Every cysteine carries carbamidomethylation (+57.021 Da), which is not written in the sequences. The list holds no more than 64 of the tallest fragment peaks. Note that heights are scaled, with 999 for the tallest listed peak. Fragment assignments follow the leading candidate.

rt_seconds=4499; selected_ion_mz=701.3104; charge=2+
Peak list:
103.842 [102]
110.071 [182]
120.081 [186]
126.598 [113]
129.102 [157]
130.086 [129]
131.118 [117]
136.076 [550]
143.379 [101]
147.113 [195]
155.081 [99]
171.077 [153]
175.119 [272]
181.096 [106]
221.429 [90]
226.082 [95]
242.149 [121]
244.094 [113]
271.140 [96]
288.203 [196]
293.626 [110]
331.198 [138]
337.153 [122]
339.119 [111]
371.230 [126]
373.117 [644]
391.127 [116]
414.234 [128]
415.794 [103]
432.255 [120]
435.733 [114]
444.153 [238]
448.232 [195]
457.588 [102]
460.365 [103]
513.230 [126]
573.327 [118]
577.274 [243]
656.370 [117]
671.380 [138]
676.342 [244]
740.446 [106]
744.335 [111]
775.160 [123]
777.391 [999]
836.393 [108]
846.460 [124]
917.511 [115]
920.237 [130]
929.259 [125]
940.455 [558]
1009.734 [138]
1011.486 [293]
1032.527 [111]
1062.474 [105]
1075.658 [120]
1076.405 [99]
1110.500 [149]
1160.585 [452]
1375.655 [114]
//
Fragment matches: y1 = 175.12; y2 = 288.20; y3 = 448.23; y4 = 577.27; y5 = 676.34; y6 = 777.39; y7 = 940.46; y8 = 1011.49; b2 = 244.09; b3 = 391.13; b2-H2O = 226.08; b3-H2O = 373.12; b4-H2O = 444.15; imm. Y = 136.08
Candidate peptides:
#1 ENM(ox)AYTVECLR, probability 99%
Calculated mass: 1400.6064 Da | Precursor mass error: -0.1 ppm | Cleavages seen: 9 of 10 | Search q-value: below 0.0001 | From protein: Cytochrome b-c1 complex subunit 2, mitochondrial (UQCRC2, P22695) | Species: Homo sapiens | Observed mass: 1400.606 Da

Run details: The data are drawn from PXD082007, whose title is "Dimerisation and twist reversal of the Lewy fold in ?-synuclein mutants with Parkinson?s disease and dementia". The origin of the sample is Homo sapiens. Proteolysis was carried out with trypsin. Fragmentation: HCD.